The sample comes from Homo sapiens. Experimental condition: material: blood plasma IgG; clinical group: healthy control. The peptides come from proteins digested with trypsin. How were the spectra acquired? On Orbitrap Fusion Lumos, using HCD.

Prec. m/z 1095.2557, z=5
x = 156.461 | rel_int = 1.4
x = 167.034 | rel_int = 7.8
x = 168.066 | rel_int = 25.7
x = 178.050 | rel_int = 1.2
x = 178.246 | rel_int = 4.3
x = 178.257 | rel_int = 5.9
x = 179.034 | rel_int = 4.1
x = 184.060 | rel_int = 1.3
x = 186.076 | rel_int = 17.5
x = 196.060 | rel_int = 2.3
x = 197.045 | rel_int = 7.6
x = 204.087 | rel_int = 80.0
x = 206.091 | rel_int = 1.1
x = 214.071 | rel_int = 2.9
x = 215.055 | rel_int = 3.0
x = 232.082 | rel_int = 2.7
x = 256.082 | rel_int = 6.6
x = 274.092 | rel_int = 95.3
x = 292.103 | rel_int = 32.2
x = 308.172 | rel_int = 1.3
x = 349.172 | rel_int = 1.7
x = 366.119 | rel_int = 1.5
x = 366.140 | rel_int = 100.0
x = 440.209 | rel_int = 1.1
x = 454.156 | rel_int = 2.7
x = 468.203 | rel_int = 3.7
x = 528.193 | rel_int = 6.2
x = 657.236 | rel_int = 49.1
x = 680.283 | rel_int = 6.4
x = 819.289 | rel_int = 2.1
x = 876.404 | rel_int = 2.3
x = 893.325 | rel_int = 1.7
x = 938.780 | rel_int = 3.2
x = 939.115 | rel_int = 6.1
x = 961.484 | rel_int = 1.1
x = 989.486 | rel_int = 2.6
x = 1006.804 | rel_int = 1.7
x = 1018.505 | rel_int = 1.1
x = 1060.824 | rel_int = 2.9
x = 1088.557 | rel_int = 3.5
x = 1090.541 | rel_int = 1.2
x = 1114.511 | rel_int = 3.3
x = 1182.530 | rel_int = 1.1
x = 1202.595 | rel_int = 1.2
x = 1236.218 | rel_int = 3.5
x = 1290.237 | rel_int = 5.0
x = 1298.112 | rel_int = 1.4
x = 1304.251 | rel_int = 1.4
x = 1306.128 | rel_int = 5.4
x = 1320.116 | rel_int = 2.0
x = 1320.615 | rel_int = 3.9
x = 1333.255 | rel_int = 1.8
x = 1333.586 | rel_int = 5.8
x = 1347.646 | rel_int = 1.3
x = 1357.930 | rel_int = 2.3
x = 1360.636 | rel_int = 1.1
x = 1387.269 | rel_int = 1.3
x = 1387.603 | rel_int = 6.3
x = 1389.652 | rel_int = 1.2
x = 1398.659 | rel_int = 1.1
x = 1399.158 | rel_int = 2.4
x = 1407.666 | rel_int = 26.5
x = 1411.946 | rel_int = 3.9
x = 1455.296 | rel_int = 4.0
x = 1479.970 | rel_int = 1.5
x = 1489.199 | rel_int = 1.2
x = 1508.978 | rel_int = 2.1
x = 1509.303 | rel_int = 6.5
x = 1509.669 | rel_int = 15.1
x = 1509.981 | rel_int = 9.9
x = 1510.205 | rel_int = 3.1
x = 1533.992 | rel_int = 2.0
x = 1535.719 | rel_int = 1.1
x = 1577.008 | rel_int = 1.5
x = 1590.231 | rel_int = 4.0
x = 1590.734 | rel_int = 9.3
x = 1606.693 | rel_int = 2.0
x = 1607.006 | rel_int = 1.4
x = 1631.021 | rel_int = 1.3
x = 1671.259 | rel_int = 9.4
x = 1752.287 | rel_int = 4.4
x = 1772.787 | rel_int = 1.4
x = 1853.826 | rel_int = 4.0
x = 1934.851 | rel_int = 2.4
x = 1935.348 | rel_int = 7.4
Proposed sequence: LGHC(cam)PDPVLVNGEFSSSGPVN(HexNAc5Hex6NeuAc3)VSDK
P(correct): 90%
Modified residues: carbamidomethylation on C4 and an N-glycan of composition HexNAc5Hex6NeuAc3 on N21; Elemental formula: C221H351N39O118S; Calculated mass: 5471.2385 Da; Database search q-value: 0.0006; From protein: C4b-binding protein beta chain (C4BPB, P20851); Position in protein: 78-102; Species: Homo sapiens
Fragment matches:
m/z 168.066: HexNAc-2H2O
m/z 186.076: HexNAc-H2O
m/z 204.087: HexNAc
m/z 274.092: NeuAc-H2O
m/z 292.103: NeuAc
m/z 308.172: b3
m/z 349.172: y3
m/z 366.140: HexHexNAc
m/z 440.209: a4
m/z 468.203: b4
m/z 528.193: Hex2HexNAc
m/z 657.236: HexHexNAcNeuAc
m/z 680.283: b6
m/z 876.404: b8
m/z 938.780: Y1 3+
m/z 939.115: Y1 3+ iso1
m/z 989.486: b9
m/z 1088.557: b10
m/z 1114.511: Y4 3+
m/z 1202.595: b11
m/z 1306.128: Y0 2+
m/z 1407.666: Y1 2+
m/z 1535.719: b14
m/z 1590.231: Y3 2+
m/z 1590.734: Y3 2+ iso1
m/z 1671.259: Y4 2+
m/z 1752.287: Y5 2+